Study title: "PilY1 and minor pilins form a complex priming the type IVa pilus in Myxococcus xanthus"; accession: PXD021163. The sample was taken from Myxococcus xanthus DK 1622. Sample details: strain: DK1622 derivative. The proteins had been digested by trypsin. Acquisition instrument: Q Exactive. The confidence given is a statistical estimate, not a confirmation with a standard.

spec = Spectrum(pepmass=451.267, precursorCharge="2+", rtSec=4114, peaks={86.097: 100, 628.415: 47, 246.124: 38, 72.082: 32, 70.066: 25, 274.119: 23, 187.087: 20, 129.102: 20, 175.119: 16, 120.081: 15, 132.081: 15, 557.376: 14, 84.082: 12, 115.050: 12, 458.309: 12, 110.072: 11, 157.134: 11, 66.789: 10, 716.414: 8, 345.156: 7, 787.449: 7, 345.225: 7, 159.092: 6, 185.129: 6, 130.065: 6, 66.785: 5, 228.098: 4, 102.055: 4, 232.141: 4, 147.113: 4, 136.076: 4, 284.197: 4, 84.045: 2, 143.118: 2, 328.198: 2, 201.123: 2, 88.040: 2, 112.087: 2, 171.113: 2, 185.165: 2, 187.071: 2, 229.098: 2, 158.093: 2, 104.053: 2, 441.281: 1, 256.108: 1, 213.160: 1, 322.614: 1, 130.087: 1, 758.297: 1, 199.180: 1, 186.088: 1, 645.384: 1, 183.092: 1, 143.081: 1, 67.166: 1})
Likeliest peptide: SWAVLLGR [near certain]
PTMs: none
Elemental formula: C42H68N12O10
Theoretical neutral mass: 900.5181 Da
Backbone bonds with an ion: 6 of 7
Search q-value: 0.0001
Residues whose order the peaks leave open: S1-W2
Assignments: V immonium = 72.082 | L/I immonium = 86.097 | R-NH3 immonium = 112.087 | internal AV-CO = 143.118 | y1-NH3 = 158.093 | W immonium = 159.092 | internal AV = 171.113 | y1 = 175.119 | internal VL-CO = 185.165 | internal VL = 213.160 | y2 = 232.141 | a2 = 246.124 | b2-H2O = 256.108 | b2 = 274.119 | internal AVL = 284.197 | y3-NH3 = 328.198 | b3 = 345.156 | y3 = 345.225 | y4-NH3 = 441.281 | y4 = 458.309 | y5 = 557.376 | y6 = 628.415